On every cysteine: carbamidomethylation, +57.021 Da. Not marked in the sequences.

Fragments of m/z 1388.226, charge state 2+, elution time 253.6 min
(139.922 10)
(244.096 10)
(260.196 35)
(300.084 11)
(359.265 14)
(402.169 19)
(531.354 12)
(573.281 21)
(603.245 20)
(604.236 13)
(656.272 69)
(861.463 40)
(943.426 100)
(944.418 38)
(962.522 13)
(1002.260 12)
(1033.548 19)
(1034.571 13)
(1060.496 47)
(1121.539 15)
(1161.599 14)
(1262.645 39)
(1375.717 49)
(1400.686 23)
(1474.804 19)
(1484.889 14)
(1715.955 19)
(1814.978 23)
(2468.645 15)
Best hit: [Acetyl]-MDLNSASTVVLQVLTQATSQDTAVLK
Chance of being right: 99%
PTMs: acetylation on the N-terminus
Chemical formula: C118H203N31O43S
Calculated mass: 2774.4372 Da
Explained intensity: 79%
Marked peaks: y2 260.196, y3 359.265, b3 402.169, y5 531.354, b5 603.245, b6-H2O 656.272, y8 861.463, b9-H2O 943.426, b9-NH3 944.418, y9 962.522, y10 1033.548, b10 1060.496, y11 1161.599, y12 1262.645, y13 1375.717, b13 1400.686, y14 1474.804, y16 1715.955

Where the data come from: Sample: Homo sapiens. Sample details: material: cell line; strain: SKOV3IP1. Digest: trypsin. Spectra were acquired by HCD fragmentation.